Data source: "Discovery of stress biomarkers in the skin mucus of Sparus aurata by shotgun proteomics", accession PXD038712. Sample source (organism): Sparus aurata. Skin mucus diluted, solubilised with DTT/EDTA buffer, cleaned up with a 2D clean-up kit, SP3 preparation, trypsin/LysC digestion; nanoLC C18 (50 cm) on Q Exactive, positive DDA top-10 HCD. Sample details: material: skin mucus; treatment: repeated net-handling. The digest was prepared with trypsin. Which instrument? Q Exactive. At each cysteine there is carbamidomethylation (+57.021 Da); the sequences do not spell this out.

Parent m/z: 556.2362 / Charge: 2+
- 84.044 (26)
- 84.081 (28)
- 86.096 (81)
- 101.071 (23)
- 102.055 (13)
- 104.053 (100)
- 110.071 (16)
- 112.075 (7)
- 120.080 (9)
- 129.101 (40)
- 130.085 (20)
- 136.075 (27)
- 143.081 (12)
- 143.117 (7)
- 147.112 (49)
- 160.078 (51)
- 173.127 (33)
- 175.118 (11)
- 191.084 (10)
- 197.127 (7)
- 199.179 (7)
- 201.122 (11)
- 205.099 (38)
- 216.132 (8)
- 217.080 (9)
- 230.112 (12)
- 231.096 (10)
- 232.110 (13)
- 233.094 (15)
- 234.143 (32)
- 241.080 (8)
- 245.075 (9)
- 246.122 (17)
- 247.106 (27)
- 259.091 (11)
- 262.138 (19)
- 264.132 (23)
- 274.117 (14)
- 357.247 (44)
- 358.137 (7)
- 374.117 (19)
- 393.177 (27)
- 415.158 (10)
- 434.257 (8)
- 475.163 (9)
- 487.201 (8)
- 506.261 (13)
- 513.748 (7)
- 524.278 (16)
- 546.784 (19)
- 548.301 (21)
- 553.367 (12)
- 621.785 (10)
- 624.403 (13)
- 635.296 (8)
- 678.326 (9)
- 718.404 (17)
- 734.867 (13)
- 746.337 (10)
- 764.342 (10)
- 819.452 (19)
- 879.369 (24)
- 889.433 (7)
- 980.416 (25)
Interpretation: MTDEEIMDK [99%]
Modified residues: none
Formula: C44H74N10O19S2
Precursor mass error: +0.5 ppm
Bond coverage: 8 of 8
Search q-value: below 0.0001
Protein match: non-specific serine/threonine protein kinase (PAK2, A0A671VCP9)
Precursor neutral mass: 1110.458 Da
Assigned peaks:
| m/z | ion |
|---|---|
| 147.112 | y1 +K |
| 262.138 | y2 +D |
| 393.177 | y3 +M |
| 506.261 | y4 +I |
| 635.296 | y5 +E |
| 764.342 | y6 +E |
| 879.369 | y7 +D |
| 980.416 | y8 +T |
| 233.094 | b2 +MT |
| 129.101 | y1-H2O |
| 130.085 | y1-NH3 |
| 746.337 | y6-H2O |
| 205.099 | a2 |
| 374.117 | internal DEE |
| 475.163 | internal TDEE |
| 487.201 | internal DEEI |
| 84.044 | immonium E-H2O |
| 84.081 | immonium K-NH3 |
| 86.096 | immonium L/I |
| 102.055 | immonium E |
| 104.053 | immonium M |
Probably mixed in: QYTGINSISK, charge 2, m/z 555.79; its peaks: y2 234.143, y4 434.257, y5 548.301, y7 718.404, y8 819.452